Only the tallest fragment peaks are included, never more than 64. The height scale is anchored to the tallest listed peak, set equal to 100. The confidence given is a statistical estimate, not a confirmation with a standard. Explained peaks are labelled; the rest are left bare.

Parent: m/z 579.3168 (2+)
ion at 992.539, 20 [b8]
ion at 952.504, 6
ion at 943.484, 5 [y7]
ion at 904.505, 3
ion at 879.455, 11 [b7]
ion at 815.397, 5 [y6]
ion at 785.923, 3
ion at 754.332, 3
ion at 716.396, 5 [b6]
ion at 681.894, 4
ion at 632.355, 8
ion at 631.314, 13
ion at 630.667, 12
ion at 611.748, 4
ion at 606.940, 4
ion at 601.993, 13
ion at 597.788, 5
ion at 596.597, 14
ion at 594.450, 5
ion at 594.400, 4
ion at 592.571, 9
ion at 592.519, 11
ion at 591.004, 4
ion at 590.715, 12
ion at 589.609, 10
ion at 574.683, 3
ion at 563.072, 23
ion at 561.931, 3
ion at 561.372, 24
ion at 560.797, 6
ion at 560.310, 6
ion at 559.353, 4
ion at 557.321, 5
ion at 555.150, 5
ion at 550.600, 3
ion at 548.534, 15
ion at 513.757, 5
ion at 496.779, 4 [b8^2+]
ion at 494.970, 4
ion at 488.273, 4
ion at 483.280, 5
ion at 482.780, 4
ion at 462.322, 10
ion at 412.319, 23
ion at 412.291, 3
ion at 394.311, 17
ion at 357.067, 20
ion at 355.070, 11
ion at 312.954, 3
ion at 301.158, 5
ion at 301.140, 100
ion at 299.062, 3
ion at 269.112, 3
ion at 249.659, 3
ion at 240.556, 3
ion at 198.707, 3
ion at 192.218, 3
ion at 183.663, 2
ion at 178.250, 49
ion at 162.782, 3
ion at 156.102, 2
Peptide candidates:
1. LTKPFEYLF (prob. 90%)
Modifications: none
Intensity explained: 8%
Backbone bonds with an ion: 5 of 8
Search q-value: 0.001
Protein match: DNA-directed RNA polymerase I subunit RPA2 (POLR1B, Q9H9Y6)
Residues: 426-434
Taxon: Homo sapiens

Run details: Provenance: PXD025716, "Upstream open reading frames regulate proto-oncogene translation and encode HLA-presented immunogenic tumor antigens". Organism of origin: Homo sapiens. Sample details: material: CD34-enriched hematopoietic progenitor cells from mobilized blood; clinical group: benign (no hematological malignancy); extract: HLA class I peptides (W6/32 immunoaffinity); method: nano-LC-MS/MS, Orbitrap Fusion Lumos, CID, positive. There was no protease digestion in this experiment. How were the ions fragmented? By CID.